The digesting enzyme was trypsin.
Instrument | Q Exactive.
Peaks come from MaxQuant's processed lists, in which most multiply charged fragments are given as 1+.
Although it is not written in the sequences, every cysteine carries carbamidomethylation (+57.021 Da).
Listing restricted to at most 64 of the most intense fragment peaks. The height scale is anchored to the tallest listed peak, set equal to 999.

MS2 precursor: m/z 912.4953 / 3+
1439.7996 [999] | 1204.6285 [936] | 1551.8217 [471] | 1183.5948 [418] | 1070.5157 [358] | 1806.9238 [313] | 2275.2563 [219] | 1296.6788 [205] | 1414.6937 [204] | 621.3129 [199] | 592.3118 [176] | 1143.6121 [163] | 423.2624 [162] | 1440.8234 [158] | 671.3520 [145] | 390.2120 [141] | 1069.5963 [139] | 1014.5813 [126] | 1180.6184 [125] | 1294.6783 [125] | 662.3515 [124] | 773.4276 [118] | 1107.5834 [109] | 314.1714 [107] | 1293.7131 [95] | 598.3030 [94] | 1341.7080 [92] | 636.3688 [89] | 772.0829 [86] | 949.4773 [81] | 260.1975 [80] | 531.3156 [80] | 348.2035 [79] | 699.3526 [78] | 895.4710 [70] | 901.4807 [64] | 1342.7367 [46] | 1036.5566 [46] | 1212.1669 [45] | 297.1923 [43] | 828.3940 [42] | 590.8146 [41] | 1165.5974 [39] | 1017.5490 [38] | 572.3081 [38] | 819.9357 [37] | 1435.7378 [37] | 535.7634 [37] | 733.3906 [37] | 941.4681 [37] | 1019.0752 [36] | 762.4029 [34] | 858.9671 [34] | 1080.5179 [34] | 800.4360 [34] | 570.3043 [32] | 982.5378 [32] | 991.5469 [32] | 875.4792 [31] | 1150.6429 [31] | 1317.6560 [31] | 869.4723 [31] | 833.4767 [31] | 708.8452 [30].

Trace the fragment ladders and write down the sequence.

Precursor (3+) at m/z 912.4953: neutral mass 2734.464 Da.

y ions read from the C-terminal end; the starting point is water plus a proton (19.018):
y2 260.1975: +241.1797 = maybe K + L/I; order not shown
y3 423.2624: +163.0649 = Y
y5 636.3688: +213.1064 = maybe G + R, or N + V; order not shown
y6 773.4276: +137.0588 = H
y7 901.4807: +128.0531 = Q
y8 1014.5813: +113.1006 = L/I
y9 1143.6121: +129.0308 = E
y11 1342.7367: +199.1246 = maybe A + K; order not shown
y12 1439.7996: +97.0629 = P
y 2275.2563: +835.4567 = a gap of unknown composition
The last y ion falls 460.22 short of MH+, which corresponds to a gap of unknown composition

b series from the N-terminal end, starting value H+ (1.007):
b 314.1714: +313.1641 = a gap of unknown composition
b 598.3030: +284.1316 = maybe F + H; order not shown
b 699.3526: +101.0496 = T
b 828.3940: +129.0414 = E
b 941.4681: +113.0741 = L/I
b 1070.5157: +129.0476 = E
b 1183.5948: +113.0791 = L/I
b 1296.6788: +113.0840 = L/I

Between the cleavages of b 314.1714 and y 2275.2563, by the precursor mass: 147.05 = F
Between the cleavages of b 598.3030 and y 2275.2563, by the precursor mass: 137.08 = H

Partial sequence: [313.1641 Da]FHTELELLP[199.1246 Da]ELQH[213.1064 Da]Y[241.1797 Da]. L = Leu or Ile.

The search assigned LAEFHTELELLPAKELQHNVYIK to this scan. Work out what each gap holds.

LAE weighs 313.164, for the gap of 313.1641.
AK weighs 199.132, for the gap of 199.1246.
NV weighs 213.111, for the gap of 213.1064.
IK weighs 241.179, for the gap of 241.1797.
The whole peptide comes to 2734.469 Da, against 2734.464 measured.

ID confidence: 99%
Fragment assignments: 260.1975 -> y2 | 297.1923 -> int PAK | 314.1714 -> b3 | 423.2624 -> y3 | 535.7634 -> b9++ | 570.3043 -> a5 | 572.3081 -> y9++ | 592.3118 -> b10++ | 598.3030 -> b5 | 636.3688 -> y5 | 671.3520 -> a6 | 699.3526 -> b6 | 773.4276 -> y6 | 828.3940 -> b7 | 833.4767 -> y14++ | 901.4807 -> y7 | 941.4681 -> b8 | 1014.5813 -> y8 | 1019.0752 -> y17++ | 1069.5963 -> y18++ | 1070.5157 -> b9 | 1107.5834 -> b19++ | 1143.6121 -> y9 | 1165.5974 -> b10-H2O | 1183.5948 -> b10 | 1296.6788 -> b11 | 1342.7367 -> y11 | 1439.7996 -> y12 | 2275.2563 -> y19